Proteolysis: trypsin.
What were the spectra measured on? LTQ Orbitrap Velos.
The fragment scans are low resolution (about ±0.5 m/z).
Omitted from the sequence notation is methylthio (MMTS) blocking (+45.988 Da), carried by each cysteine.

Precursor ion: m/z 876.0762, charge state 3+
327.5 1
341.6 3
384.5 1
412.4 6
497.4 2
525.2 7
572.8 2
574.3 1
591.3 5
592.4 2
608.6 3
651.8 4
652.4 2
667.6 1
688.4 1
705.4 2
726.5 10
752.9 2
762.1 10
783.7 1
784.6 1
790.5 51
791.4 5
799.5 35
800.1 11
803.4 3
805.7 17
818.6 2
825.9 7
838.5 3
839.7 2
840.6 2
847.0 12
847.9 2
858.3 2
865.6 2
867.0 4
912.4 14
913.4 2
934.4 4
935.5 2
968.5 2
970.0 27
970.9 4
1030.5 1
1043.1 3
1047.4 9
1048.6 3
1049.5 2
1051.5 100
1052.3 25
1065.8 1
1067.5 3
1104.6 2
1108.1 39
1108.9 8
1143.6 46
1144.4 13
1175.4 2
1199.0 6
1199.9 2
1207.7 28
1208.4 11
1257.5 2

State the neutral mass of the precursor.
Take the m/z, subtract 1.00728, multiply what remains by 3, and you get 2625.207 Da.

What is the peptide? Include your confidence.
* IVQAIYDMLGACSANRPADSAEER 0.99

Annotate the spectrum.
b5	525.2
y5	591.3
y5 13C	592.4
y12^2	651.8
y13^2	726.5
y14^2	762.1
y15^2	790.5
b7	803.4
y16^2	847.0
y17^2	912.4
b8	934.4
b8 13C	935.5
y18^2	970.0
b9	1047.4
b9 13C	1048.6
y19^2	1051.5
b10	1104.6
y20^2	1108.1
y21^2	1143.6
y10	1144.4
b11	1175.4
y22^2	1207.7

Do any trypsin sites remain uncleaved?
No site was missed.

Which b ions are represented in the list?
b5, b7, b8, b9, b10 and b11.

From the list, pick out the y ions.
y5, y10, y12, y13, y14, y15, y16, y17, y18, y19, y20, y21 and y22.

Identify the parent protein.
EF-hand domain-containing protein (BEMITA_LOCUS9532, A0A9P0AFS1), residues 52 to 75.